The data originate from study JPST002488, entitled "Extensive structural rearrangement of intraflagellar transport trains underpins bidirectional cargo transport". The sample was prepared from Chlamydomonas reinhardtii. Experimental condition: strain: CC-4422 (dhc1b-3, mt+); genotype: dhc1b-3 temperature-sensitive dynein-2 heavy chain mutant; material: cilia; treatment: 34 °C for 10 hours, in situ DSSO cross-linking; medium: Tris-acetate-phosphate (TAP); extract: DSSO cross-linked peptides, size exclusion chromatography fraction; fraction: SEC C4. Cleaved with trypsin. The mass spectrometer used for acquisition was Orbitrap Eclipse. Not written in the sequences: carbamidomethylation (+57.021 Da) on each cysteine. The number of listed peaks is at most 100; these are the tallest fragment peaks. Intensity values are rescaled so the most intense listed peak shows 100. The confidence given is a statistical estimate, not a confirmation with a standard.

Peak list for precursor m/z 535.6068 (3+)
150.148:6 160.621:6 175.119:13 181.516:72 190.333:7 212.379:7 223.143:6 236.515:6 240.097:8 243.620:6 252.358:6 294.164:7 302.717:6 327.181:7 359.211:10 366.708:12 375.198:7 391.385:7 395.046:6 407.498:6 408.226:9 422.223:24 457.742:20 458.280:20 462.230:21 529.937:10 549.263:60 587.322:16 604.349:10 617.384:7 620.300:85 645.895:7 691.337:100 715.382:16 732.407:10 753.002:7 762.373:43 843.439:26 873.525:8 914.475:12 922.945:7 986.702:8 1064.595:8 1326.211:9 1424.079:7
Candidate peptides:
  KMVVEQQAAASSAER | very strong
Precursor mass error: -0.1 ppm; Cleavages seen: 11 of 14; Protein: Central pair complex 1 (CPC1, Q6J4H1); Species: Chlamydomonas reinhardtii; Precursor neutral mass: 1603.799 Da
Ions assigned:
y1 175.12
b5++ 294.16
b3 359.21
y3 375.20
b7++ 422.22
b8++ 457.74
b4 458.28
y4 462.23
y5 549.26
b5 587.32
y6 620.30
y7 691.34
b6 715.38
y8 762.37
b7 843.44
b8 914.48